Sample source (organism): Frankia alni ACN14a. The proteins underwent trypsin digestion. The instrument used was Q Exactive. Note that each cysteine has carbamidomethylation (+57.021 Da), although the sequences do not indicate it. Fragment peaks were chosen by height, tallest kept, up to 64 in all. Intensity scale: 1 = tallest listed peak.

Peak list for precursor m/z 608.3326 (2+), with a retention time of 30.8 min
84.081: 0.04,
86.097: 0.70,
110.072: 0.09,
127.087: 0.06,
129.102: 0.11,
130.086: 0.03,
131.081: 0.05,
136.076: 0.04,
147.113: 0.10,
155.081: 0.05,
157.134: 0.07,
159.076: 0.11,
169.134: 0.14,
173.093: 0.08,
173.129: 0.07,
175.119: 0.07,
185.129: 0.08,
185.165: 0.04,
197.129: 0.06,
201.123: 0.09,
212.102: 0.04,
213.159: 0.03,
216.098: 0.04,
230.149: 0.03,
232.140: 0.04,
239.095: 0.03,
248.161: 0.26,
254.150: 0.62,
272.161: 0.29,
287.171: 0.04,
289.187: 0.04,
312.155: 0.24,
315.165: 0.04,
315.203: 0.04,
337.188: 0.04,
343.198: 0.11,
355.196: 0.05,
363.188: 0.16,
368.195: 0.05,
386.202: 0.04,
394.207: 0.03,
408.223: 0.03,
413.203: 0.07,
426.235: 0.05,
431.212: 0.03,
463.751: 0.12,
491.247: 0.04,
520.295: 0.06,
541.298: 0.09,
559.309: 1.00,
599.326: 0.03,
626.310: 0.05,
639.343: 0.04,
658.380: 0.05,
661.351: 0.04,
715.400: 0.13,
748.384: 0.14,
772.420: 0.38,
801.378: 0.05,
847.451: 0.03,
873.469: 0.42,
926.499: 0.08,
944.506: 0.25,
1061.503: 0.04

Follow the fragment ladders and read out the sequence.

In neutral form, the 2+ precursor at m/z 608.3326 has a mass of 1214.651 Da.

Starting from water plus a proton (19.018), the y series reads from the C-terminus:
y1 147.113: +128.095 = K
y2 248.161: +101.048 = T
y3 363.188: +115.027 = D
y5 559.309: +196.121 = tentatively P + V, order unknown
y6 658.380: +99.071 = V
y7 715.400: +57.020 = G
y8 772.420: +57.020 = G
y9 873.469: +101.049 = T
y10 944.506: +71.037 = A
MH+ minus the last y ion: 271.15 = an unresolved gap

Beginning at a proton (1.007), read the b ions from the N-terminus:
b2 159.076: +158.069 = tentatively A + S, or G + T, order unknown
b3 272.161: +113.085 = L/I
b4 343.198: +71.037 = A

What the steps support is [gap 158.069]LATGGV[gap 196.121]DTK; they leave the rest open. Leu and Ile weigh the same, so both are written L.

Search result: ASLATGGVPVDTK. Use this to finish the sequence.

AS weighs 158.069, for the gap of 158.069.
PV weighs 196.121, for the gap of 196.121.
Its calculated mass is 1214.651 Da, and the precursor gives 1214.651.

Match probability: 0.99
Annotated peaks:
  147.113 y1
  248.161 y2
  363.188 y3
  559.309 y5
  658.380 y6
  715.400 y7
  772.420 y8
  873.469 y9
  944.506 y10
  159.076 b2
  272.161 b3
  343.198 b4
  129.102 y1-H2O
  130.086 y1-NH3
  230.149 y2-H2O
  541.298 y5-H2O
  926.499 y10-H2O
  463.751 y10-H2O^2
  520.295 y11-H2O^2
  254.150 b3-H2O
  426.235 b5-H2O
  639.343 b8-H2O
  131.081 a2
  315.203 a4
  599.326 parent-H2O^2
  155.081 int. AT-H2O
  157.134 int. LA-CO
  169.134 int. VP-CO
  173.093 int. AT
  173.129 int. SL-CO
  185.129 int. LA
  197.129 int. VP
  201.123 int. SL
  216.098 int. TGG
  312.155 int. PVD
  315.165 int. TGGV
  413.203 int. PVDT
  84.081 immonium K-NH3
  86.097 immonium L/I